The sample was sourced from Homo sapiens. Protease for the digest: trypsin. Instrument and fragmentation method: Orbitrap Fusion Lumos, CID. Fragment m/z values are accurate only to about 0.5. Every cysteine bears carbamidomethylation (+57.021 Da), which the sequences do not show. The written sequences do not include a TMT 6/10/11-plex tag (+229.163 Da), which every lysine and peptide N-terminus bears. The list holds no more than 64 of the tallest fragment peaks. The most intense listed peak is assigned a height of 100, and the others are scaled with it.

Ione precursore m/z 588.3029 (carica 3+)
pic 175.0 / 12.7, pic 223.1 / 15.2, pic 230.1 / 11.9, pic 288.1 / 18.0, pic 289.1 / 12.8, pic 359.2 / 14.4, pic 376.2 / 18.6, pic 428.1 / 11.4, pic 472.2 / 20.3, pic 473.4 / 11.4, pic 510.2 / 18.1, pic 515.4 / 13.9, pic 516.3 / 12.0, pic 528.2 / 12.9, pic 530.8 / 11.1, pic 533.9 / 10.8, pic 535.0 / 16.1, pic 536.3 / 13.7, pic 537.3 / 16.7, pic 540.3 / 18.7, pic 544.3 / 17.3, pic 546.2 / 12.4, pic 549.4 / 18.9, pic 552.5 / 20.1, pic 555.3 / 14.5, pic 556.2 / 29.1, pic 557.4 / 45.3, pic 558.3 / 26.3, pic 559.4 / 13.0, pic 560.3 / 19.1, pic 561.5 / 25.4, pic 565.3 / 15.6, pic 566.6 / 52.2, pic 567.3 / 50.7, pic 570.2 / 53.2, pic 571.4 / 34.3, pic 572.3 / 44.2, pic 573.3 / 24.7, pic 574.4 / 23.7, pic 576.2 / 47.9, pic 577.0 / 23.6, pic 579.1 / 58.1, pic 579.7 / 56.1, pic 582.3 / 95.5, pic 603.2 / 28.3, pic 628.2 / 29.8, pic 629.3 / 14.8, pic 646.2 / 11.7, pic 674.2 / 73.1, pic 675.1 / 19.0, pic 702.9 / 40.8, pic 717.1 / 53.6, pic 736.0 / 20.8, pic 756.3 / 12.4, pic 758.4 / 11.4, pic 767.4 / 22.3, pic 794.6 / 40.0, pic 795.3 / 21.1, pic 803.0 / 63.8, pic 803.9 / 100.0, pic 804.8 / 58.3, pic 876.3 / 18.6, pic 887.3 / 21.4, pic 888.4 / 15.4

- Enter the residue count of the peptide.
  Length: 12 residues.

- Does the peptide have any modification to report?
  Yes, report oxidation on M3.

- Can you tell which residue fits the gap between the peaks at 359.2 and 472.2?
  That is a gap of 113.0, so it matches leucine or isoleucine (L/I) (residue mass 113.1).

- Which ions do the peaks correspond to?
  175.0,y1 +R
887.3,y7
537.3,y8^2+ +W
646.2,y10^2+ +M(+15.99)A
702.9,y11^2+ +L
359.2,b1 +E
472.2,b2 +L
876.3,b5 +M(+15.99)AW
717.1,b10^2+
582.3,parent-H2O^3+
888.4,y7 13C

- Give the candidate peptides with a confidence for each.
  ELM(+15.99)AWNQAENRR
ID confidence: 0.99
Lower-ranked matches: none

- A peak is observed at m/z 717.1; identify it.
  The annotation at m/z 717.1 is b10^2+, which stands for the first 10 residues (ELMAWNQAEN), charge 2+.

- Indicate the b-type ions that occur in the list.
  b1, b2, b5 and b10.

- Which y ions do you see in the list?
  y1, y7, y8, y10 and y11.